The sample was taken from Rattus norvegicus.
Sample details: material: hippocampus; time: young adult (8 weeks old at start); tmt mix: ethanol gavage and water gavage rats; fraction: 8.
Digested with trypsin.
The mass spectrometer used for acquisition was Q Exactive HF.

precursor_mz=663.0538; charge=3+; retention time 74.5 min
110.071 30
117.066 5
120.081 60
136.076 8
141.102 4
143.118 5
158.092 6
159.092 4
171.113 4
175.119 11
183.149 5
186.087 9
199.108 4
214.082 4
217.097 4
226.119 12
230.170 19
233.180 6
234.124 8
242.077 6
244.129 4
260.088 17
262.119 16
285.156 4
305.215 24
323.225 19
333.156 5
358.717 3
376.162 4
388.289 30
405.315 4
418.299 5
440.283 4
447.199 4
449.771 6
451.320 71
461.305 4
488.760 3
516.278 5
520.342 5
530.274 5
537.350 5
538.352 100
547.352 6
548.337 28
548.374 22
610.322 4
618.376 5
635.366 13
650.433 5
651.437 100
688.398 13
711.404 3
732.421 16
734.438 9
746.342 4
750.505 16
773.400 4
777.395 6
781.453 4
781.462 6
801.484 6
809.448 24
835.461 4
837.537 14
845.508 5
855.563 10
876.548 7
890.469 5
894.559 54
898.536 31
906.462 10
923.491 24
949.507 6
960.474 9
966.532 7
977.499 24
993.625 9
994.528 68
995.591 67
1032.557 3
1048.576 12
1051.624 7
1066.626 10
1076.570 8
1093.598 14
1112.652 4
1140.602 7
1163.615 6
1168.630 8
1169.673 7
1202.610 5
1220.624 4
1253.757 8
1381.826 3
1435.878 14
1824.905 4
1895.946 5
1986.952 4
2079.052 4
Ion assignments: {"F immonium": 120.08, "internal AV-CO": 143.12, "internal NA-CO": 158.09, "internal AV": 171.11, "internal NA": 186.09, "internal VGS-H2O": 226.12, "internal NF-CO": 234.12, "internal VGS": 244.13, "internal NF": 262.12, "internal NAV": 285.16, "whole tag": 305.22, "internal FNA": 333.16, "internal NFN": 376.16, "internal NFNA": 447.20, "y1": 451.32, "b6-H2O^2": 488.76, "a2": 520.34, "y2": 538.35, "internal K[TMTpro]N": 547.35, "b2": 548.34, "b9-H2O^2": 610.32, "y3": 651.44, "y11-H2O^2": 711.40, "y4": 750.51, "a4": 781.45, "b4": 809.45, "y5": 837.54, "y6-H2O": 876.55, "y6": 894.56, "b5-NH3": 906.46, "b5": 923.49, "a6": 966.53, "b6-NH3": 977.50, "y7": 993.63, "b6": 994.53, "b7-NH3": 1076.57, "b7": 1093.60, "b9-NH3": 1220.62}
Matches:
- DK[TMTpro]NFNAVGSVLSK[TMTpro] - 99%
Mods: a TMTpro tag on K2 and a TMTpro tag on K13 | Molecular formula: C76[13C]14H149N19[15N]4O26 | Calculated mass: 1986.1395 Da | Intensity explained: 57% | Bond coverage: 10 of 12 | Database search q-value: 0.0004 | Protein's organism: Rattus norvegicus | Precursor neutral mass: 1986.140 Da | Stretches of unproven order: D1-K2, N3-F4